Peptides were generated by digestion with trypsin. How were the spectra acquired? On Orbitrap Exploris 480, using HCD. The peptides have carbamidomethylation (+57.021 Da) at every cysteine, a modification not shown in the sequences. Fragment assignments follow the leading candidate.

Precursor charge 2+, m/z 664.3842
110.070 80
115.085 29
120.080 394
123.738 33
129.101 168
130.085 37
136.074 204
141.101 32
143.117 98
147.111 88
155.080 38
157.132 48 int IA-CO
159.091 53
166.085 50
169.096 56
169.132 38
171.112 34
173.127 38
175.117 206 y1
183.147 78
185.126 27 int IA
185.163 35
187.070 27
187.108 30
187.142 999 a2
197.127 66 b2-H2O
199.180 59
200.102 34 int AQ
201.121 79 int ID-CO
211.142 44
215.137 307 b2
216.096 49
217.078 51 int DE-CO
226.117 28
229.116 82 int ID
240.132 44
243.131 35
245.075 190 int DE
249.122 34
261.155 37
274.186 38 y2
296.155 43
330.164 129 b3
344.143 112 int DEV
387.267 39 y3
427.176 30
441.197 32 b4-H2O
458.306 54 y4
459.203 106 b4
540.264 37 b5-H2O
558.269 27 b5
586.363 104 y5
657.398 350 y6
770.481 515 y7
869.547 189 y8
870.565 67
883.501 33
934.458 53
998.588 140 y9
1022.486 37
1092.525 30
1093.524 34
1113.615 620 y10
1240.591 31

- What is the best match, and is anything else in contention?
  TIDEVIAQALVR
Confidence in the match: confident, 99%